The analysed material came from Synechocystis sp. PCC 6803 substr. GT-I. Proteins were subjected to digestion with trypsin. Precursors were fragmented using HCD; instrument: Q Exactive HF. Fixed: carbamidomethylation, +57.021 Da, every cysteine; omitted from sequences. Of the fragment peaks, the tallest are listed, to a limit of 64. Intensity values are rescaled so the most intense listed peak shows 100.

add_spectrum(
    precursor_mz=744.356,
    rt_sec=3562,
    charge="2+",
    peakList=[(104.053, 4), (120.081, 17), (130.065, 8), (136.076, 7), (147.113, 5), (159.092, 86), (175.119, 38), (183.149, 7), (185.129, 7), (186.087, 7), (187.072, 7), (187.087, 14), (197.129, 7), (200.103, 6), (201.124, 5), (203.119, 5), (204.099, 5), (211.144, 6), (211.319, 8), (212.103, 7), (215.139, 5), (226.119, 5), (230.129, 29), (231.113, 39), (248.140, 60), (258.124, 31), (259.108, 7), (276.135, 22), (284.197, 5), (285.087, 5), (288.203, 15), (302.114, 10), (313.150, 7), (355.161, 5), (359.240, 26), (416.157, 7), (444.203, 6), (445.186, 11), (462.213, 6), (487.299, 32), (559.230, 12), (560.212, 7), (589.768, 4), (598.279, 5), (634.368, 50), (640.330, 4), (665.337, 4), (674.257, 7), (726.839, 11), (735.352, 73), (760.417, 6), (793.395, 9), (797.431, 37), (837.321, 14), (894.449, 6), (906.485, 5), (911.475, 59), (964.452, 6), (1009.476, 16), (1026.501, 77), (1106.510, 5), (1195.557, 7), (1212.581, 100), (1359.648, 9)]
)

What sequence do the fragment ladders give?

The precursor ion at m/z 744.356 carries charge 2+, so its neutral mass is 1486.697 Da.

y-ion series, C-terminus onward, starting at 19.018 (water plus a proton):
y1 175.119: +156.101 = R
y2 288.203: +113.084 = L/I
y3 359.240: +71.037 = A
y4 487.299: +128.059 = Q
y5 634.368: +147.069 = F
y6 797.431: +163.063 = Y
y7 911.475: +114.044 = N
y8 1026.501: +115.026 = D
y9 1212.581: +186.080 = W
y10 1359.648: +147.067 = F
How far from the last y ion to MH+? 128.06 = Q

With a proton (1.007) as the starting point, the b ladder from the N-terminus reads:
b2 276.135: +275.128 = a gap that may be F + Q, or K + M(+15.99) (this step gives no order)
b3 462.213: +186.078 = W

Matched to QFWDNYFQALR, 1486.699 Da calc. These steps cannot tell L from I.

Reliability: very high
Interpreted peaks: 175.119 -> y1; 288.203 -> y2; 359.240 -> y3; 487.299 -> y4; 634.368 -> y5; 797.431 -> y6; 911.475 -> y7; 1026.501 -> y8; 1212.581 -> y9; 1359.648 -> y10; 276.135 -> b2; 462.213 -> b3; 894.449 -> y7-NH3; 1009.476 -> y8-NH3; 1195.557 -> y9-NH3; 598.279 -> y9-NH3 2+; 258.124 -> b2-H2O; 259.108 -> b2-NH3; 444.203 -> b3-H2O; 445.186 -> b3-NH3; 559.230 -> b4-H2O; 560.212 -> b4-NH3; 674.257 -> b5-NH3; 837.321 -> b6-NH3; 248.140 -> a2; 735.352 -> parent-H2O 2+; 185.129 -> internal-AL; 200.103 -> internal-QA; 302.114 -> internal-WD; 416.157 -> internal-WDN; 120.081 -> immonium F; 136.076 -> immonium Y; 159.092 -> immonium W